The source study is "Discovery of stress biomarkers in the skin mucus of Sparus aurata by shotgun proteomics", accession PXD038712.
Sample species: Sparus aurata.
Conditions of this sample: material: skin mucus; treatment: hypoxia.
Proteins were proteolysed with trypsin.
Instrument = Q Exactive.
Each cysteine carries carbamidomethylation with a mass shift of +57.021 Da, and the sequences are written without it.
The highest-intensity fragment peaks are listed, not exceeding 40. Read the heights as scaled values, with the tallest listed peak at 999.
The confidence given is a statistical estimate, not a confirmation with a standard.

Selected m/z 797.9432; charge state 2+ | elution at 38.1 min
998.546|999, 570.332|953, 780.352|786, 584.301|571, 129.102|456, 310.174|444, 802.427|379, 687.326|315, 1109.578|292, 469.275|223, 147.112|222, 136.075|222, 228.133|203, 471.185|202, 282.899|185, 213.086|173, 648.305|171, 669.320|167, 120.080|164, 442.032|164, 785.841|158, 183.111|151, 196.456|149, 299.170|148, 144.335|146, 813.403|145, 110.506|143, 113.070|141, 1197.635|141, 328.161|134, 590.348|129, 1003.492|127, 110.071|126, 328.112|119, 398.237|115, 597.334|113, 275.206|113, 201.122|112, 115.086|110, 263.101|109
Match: VGLQAQPVPDDTVKK (99%)
Modifications: none | Calculated mass: 1593.8726 Da | Precursor error: -0.5 ppm | Matched intensity: 36% | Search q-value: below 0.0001 | Taxon: Sparus aurata | Order not shown by the fragments: V1-Q4, P7-V8, P9-D10, D11-V13
Ions assigned: 129.102: a2+ | 147.112: y1+ | 275.206: y2+ | 299.170: int GLQ | 328.112: int PDD | 328.161: int QAQ | 398.237: b4+ | 469.275: b5+ | 590.348: y5+ | 597.334: b6+ | 802.427: y7+ | 998.546: y9+ | 1109.578: y10-NH3+ | 1197.635: y11+